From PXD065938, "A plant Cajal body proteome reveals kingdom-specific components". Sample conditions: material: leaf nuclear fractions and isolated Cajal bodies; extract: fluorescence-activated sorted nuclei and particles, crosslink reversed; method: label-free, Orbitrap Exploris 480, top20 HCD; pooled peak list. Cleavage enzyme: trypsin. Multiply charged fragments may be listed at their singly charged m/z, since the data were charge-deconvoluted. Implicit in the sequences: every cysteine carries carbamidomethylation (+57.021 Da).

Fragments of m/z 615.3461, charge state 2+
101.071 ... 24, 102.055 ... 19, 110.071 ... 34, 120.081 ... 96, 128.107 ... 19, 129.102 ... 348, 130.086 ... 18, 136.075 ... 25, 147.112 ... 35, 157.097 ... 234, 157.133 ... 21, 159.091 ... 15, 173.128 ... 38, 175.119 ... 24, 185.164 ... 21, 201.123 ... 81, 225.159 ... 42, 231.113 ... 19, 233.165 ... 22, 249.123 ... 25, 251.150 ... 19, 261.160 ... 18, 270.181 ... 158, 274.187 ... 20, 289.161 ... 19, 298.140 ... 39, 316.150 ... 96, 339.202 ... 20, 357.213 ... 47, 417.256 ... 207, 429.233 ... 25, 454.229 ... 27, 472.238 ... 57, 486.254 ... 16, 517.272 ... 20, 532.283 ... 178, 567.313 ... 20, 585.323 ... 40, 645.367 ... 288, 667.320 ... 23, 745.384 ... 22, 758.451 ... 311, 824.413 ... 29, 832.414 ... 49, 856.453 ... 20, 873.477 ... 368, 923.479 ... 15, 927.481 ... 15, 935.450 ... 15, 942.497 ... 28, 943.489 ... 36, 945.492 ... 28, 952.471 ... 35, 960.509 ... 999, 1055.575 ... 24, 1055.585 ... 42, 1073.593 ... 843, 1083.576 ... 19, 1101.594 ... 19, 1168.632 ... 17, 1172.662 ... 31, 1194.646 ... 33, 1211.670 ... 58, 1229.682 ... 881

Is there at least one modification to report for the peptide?
No, none.

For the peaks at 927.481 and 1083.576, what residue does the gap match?
The residue mass of arginine (R) is 156.101, which matches the gap of 156.095.

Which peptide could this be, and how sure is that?
* GVLSDLLDNRK: 99%

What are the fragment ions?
[(129.102, "a2"), (130.086, "y1-NH3"), (147.112, "y1"), (157.097, "b2"), (173.128, "internal LS-CO"), (201.123, "internal LS"), (270.181, "b3"), (298.140, "internal LSD-H2O"), (316.150, "internal LSD"), (339.202, "b4-H2O"), (357.213, "b4"), (417.256, "y3"), (429.233, "internal LSDL"), (454.229, "b5-H2O"), (472.238, "b5"), (532.283, "y4"), (567.313, "b6-H2O"), (585.323, "b6"), (645.367, "y5"), (758.451, "y6"), (856.453, "y7-NH3"), (873.477, "y7"), (927.481, "b9"), (942.497, "y8-H2O"), (943.489, "y8-NH3"), (960.509, "y8"), (1055.585, "y9-H2O"), (1073.593, "y9"), (1083.576, "b10"), (1172.662, "y10"), (1229.682, "prec")]

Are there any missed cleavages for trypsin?
Missed cleavage count: 1; located after R10.

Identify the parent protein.
ATP synthase subunit b, chloroplastic (atpF, Q3C1H3, Nicotiana sylvestris), residues 47 to 57; number of other genes with the same peptide: 1.

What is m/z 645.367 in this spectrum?
m/z 645.367 is labelled y5, which refers to the last 5 residues (LDNRK), charge 1+.

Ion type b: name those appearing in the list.
b2, b3, b4, b5, b6, b9 and b10.